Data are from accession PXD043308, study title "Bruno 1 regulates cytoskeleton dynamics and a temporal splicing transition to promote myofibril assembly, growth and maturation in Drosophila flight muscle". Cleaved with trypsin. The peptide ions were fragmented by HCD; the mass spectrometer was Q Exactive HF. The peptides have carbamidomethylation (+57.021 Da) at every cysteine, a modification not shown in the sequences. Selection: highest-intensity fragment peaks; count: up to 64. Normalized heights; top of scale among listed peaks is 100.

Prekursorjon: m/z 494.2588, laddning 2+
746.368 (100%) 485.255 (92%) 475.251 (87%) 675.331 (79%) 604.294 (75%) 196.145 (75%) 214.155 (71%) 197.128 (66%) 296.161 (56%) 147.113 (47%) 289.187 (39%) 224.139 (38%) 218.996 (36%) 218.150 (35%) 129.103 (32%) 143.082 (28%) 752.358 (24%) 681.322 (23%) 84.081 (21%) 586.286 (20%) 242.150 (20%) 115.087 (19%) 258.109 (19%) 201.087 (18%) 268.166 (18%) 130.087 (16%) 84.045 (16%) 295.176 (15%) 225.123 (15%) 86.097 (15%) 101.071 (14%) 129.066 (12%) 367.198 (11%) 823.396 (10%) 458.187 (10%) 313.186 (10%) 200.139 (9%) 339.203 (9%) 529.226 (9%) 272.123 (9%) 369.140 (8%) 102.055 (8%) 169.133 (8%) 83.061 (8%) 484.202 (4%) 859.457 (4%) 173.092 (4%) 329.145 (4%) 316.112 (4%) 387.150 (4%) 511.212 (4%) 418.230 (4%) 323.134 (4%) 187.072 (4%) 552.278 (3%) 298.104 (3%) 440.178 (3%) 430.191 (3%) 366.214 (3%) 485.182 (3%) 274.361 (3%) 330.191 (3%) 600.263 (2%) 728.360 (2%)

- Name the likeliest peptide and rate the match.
  1. QLAAEGEAAK: 99%

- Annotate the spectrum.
  84.05 is immonium E-H2O, 84.08 is immonium K-NH3, 86.10 is immonium L/I, 101.07 is a1, 102.06 is immonium E, 115.09 is int. AA-CO, 129.10 is y1-H2O, 130.09 is y1-NH3, 143.08 is int. AA, 147.11 is y1, 173.09 is int. AE-CO, 187.07 is int. EG, 200.14 is y2-H2O, 201.09 is int. AE, 214.16 is a2, 218.15 is y2, 224.14 is b2-H2O, 225.12 is b2-NH3, 242.15 is b2, 258.11 is int. AEG, 272.12 is int. AAE, 289.19 is y3, 295.18 is b3-H2O, 296.16 is b3-NH3, 298.10 is int. EGE-H2O, 313.19 is b3, 316.11 is int. EGE, 329.15 is int. AAEG, 366.21 is b4-H2O, 367.20 is b4-NH3, 387.15 is int. AEGE, 418.23 is y4, 475.25 is y5, 485.26 is precursor-H2O²⁺, 552.28 is b6-H2O, 586.29 is y6-H2O, 604.29 is y6, 675.33 is y7, 681.32 is b7-H2O, 728.36 is y8-H2O, 746.37 is y8, 752.36 is b8-H2O, 823.40 is b9-H2O, 859.46 is y9

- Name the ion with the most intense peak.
  The peak at m/z 746.368 is assigned to y8, which represents the last 8 residues (AAEGEAAK), charge 1+.

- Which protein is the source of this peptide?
  NADH dehydrogenase [ubiquinone] 1 alpha subcomplex subunit 7 (ND-B14.5A, Q8SYB3), residues 78 to 87.